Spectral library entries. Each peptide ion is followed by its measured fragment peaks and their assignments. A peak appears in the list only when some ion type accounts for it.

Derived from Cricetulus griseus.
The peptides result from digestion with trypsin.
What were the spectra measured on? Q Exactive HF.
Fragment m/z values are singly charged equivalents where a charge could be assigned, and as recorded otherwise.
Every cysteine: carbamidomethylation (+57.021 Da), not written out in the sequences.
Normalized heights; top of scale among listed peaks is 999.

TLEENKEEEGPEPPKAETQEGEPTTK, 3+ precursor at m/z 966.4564
147.112;36 <y_1+>|187.144;340 <a_2+>|215.139;126 <b_2+>|226.155;58 <PK internal>|227.102;42 <PE internal>|230.149;47 <y_2-H2O+>|241.082;33 <EE-H2O internal>|248.160;119 <y_2+>|
259.091;37 <EE internal>|323.207;141 <PPK internal>|344.182;43 <b_3+>|349.206;34 <y_3+>|428.250;123 <y_4-H2O+>|446.260;482 <y_4+>|632.324;108 <y_6+>|747.881;40 <y_14-H2O++>|
761.363;32 <y_7+>|826.383;72 <b_7-H2O+>|844.397;85 <b_7+>|872.395;49 <y_8-NH3+>|955.438;35 <b_8-H2O+>|973.455;63 <b_8+>|990.471;109 <y_9+>|1102.493;83 <b_9+>|
1119.514;59 <y_10+>|1159.516;41 <b_10+>|1190.553;153 <y_11+>|1318.635;64 <y_12+>|1367.586;77 <b_12-H2O+>|1385.609;155 <b_12+>|1415.700;219 <y_13+>|1512.752;999 <y_14+>|
1795.875;96 <y_17+>|1924.921;50 <y_18+>|2164.975;46 <y_20-H2O+>|2182.997;78 <y_20+>|2311.081;56 <y_21+>|2425.122;76 <y_22+>|2452.086;67 <b_22+>|2554.170;55 <y_23+>|
2665.215;55 <y_24-H2O+>|2683.202;43 <y_24+>
Probability: 0.99

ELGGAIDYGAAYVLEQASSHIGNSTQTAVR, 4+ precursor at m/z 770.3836
175.119;168 <y_1+>|215.139;187 <a_2+>|225.123;82 <b_2-H2O+>|235.107;49 <AY internal>|243.133;106 <b_2+>|282.144;68 <b_3-H2O+>|312.127;48 <SSH internal>|336.119;53 <DYG internal>|
339.166;250 <b_4-H2O+>|345.225;59 <y_3+>|410.203;274 <b_5-H2O+>|446.271;122 <y_4+>|523.291;109 <b_6-H2O+>|574.329;127 <y_5+>|638.313;95 <b_7-H2O+>|656.324;54 <b_7+>|
675.380;126 <y_6+>|762.410;130 <y_7+>|801.380;66 <b_8-H2O+>|858.394;67 <b_9-H2O+>|876.447;206 <y_8+>|916.448;108 <y_9-NH3+>|929.442;96 <b_10-H2O+>|933.474;999 <y_9+>|
947.445;93 <b_10+>|1000.472;86 <b_11-H2O+>|1018.483;243 <b_11+>|1028.535;55 <y_10-H2O+>|1046.558;420 <y_10+>|1181.550;98 <b_12+>|1183.616;353 <y_11+>|1270.643;170 <y_12+>|
1357.678;312 <y_13+>|1667.799;223 <y_16-H2O+>|1685.812;266 <y_16+>|1780.893;166 <y_17-H2O+>|1798.901;463 <y_17+>|1897.975;265 <y_18+>|2061.052;120 <y_19+>
Probability: 0.99